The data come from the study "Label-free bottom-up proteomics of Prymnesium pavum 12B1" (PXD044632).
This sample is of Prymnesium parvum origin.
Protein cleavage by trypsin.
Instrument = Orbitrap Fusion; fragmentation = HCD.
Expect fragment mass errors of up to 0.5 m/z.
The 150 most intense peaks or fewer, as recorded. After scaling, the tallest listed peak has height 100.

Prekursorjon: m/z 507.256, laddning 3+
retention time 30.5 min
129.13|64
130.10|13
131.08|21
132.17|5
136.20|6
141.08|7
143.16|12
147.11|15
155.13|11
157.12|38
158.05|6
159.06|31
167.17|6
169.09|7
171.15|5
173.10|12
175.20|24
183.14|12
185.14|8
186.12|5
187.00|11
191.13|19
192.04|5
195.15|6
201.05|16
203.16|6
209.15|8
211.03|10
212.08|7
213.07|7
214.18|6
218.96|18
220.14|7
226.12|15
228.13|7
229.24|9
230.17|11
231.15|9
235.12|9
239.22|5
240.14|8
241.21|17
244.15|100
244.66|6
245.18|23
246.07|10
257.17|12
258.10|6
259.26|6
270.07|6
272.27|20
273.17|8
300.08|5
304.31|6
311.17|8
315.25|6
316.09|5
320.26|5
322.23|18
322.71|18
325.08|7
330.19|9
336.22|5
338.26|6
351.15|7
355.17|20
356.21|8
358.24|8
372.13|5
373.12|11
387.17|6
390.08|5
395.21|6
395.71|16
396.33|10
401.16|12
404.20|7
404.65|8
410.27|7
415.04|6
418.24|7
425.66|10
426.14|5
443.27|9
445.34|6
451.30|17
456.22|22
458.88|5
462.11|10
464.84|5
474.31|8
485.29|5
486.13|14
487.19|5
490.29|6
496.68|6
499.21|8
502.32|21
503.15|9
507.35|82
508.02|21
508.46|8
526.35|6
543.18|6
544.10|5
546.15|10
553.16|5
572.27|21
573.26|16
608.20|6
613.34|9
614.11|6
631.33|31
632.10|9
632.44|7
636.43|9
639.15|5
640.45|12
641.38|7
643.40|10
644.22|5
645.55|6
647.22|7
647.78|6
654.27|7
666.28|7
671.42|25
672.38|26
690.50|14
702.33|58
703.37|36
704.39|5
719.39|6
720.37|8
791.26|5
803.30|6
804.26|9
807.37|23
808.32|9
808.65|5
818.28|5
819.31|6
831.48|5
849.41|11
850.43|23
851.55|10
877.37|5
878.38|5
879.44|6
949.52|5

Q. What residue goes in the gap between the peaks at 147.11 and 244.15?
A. Gap of 97.04 observed, consistent with residue mass 97.05 for proline (P).

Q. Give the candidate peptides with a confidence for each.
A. KKGEEVFAEEEPK
Confidence: confident

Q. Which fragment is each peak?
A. 129.13 [y1-18 or b2^2]; 147.11 [y1]; 226.12 [y2-18]; 229.24 [a2]; 239.22 [b2-18]; 244.15 [y2]; 257.17 [b2]; 355.17 [y3-18]; 373.12 [y3]; 443.27 [b4]; 502.32 [y4]; 503.15 [y4 M+1]; 572.27 [b5]; 613.34 [y5-18]; 631.33 [y5]; 671.42 [b6]; 702.33 [y6]; 849.41 [y7]

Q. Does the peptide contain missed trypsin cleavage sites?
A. Missed cleavage count: 2; located after K1 and K2.

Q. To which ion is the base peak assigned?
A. It is y2 at m/z 244.15: the last 2 residues (PK), charge 1+.

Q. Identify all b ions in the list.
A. b2, b4, b5 and b6.